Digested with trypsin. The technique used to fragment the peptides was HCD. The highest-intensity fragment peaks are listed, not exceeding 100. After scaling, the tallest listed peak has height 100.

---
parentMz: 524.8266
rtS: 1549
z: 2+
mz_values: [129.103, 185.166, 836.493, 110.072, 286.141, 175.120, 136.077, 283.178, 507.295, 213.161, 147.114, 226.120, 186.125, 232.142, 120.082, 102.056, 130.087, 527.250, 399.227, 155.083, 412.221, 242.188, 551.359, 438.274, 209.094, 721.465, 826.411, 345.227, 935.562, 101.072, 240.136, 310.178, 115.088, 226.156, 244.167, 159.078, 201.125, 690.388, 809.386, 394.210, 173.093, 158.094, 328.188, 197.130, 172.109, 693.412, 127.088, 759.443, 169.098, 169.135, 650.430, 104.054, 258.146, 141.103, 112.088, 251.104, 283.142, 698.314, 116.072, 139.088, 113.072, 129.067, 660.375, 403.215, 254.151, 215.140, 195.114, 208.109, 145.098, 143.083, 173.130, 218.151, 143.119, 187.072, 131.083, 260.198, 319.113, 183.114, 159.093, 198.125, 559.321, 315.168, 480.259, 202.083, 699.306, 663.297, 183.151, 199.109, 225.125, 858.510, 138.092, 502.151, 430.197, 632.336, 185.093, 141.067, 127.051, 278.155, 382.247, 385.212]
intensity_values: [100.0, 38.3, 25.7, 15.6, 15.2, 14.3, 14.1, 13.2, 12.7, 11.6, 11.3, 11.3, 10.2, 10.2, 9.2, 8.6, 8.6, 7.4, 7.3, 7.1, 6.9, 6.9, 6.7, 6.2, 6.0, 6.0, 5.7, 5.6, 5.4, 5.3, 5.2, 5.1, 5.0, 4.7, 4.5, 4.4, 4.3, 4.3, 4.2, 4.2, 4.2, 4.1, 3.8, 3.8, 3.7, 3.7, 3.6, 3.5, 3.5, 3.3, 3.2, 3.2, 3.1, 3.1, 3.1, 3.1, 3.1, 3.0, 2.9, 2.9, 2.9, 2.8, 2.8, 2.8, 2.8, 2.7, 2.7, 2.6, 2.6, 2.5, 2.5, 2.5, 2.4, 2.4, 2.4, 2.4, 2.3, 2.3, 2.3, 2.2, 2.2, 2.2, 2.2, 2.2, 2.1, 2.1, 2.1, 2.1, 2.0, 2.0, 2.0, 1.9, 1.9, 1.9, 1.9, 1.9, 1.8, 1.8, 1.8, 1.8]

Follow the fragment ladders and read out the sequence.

In neutral form, the 2+ precursor at m/z 524.8266 has a mass of 1047.639 Da.

Reading from the C-terminal end, the y series starts at water plus a proton (19.018):
y1 147.114: +128.096 = K
y2 310.178: +163.064 = Y
y3 438.274: +128.096 = K
y4 551.359: +113.085 = L/I
y5 650.430: +99.071 = V
y6 721.465: +71.035 = A
y7 836.493: +115.028 = D
y8 935.562: +99.069 = V
Difference between MH+ and the last y ion: 113.08 = L/I

b series from the N-terminal end, starting value H+ (1.007):
b2 213.161: +212.154 = maybe L/I + V; order not shown
b3 328.188: +115.027 = D
b4 399.227: +71.039 = A

The match is the peptide IVDAVIKYK. Its calculated mass is 1047.633 Da. These steps cannot tell L from I.

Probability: 0.99
What each peak is: 147.11 y1, 310.18 y2, 438.27 y3, 551.36 y4, 650.43 y5, 721.47 y6, 836.49 y7, 935.56 y8, 213.16 b2, 328.19 b3, 399.23 b4, 129.10 y1-H2O, 130.09 y1-NH3, 185.17 a2, 286.14 internal VDA, 385.21 internal VDAV, 136.08 immonium Y